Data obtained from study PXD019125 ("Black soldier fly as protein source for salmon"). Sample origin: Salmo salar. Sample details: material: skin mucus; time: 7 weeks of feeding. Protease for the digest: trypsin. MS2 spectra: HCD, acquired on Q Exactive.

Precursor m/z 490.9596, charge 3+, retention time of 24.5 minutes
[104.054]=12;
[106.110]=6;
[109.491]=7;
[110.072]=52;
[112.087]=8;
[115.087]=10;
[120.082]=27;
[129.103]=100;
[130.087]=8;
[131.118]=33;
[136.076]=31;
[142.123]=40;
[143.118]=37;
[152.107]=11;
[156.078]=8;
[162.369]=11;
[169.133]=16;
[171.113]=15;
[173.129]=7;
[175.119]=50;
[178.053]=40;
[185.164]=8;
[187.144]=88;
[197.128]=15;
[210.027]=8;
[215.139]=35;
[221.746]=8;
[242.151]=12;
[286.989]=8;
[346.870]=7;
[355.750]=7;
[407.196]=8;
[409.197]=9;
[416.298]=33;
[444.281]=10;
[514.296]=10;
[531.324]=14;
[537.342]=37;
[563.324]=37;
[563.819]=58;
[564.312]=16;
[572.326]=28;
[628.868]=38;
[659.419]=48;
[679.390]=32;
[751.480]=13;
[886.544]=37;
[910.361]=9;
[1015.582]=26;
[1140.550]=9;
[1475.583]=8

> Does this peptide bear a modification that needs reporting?
No modification to report.

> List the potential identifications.
LTLQENIKDKLR (confidence 99%)

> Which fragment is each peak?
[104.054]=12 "unknown";
[106.110]=6 "unknown";
[109.491]=7 "unknown";
[110.072]=52 "unknown";
[112.087]=8 "immonium R-NH3";
[115.087]=10 "unknown";
[120.082]=27 "unknown";
[129.103]=100 "unknown";
[130.087]=8 "unknown";
[131.118]=33 "unknown";
[136.076]=31 "unknown";
[142.123]=40 "unknown";
[143.118]=37 "unknown";
[152.107]=11 "unknown";
[156.078]=8 "unknown";
[162.369]=11 "unknown";
[169.133]=16 "unknown";
[171.113]=15 "unknown";
[173.129]=7 "unknown";
[175.119]=50 "y1";
[178.053]=40 "unknown";
[185.164]=8 "unknown";
[187.144]=88 "a2";
[197.128]=15 "b2-H2O";
[210.027]=8 "unknown";
[215.139]=35 "b2";
[221.746]=8 "unknown";
[242.151]=12 "internal LQ";
[286.989]=8 "unknown";
[346.870]=7 "unknown";
[355.750]=7 "unknown";
[407.196]=8 "unknown";
[409.197]=9 "unknown";
[416.298]=33 "y3";
[444.281]=10 "unknown";
[514.296]=10 "y4-NH3";
[531.324]=14 "y4";
[537.342]=37 "unknown";
[563.324]=37 "y9-H2O 2+";
[563.819]=58 "y9-NH3 2+";
[564.312]=16 "unknown";
[572.326]=28 "y9 2+";
[628.868]=38 "y10 2+";
[659.419]=48 "y5";
[679.390]=32 "y11 2+";
[751.480]=13 "unknown";
[886.544]=37 "y7";
[910.361]=9 "unknown";
[1015.582]=26 "y8";
[1140.550]=9 "unknown";
[1475.583]=8 "unknown"

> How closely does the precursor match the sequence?
With a calculated m/z of 490.9595, the error comes to +0.3 ppm.

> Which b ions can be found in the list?
b2.

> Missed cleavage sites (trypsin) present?
Yes, 2: after K8 and K10.

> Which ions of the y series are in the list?
y1, y3, y4, y5, y7, y8, y9, y10 and y11.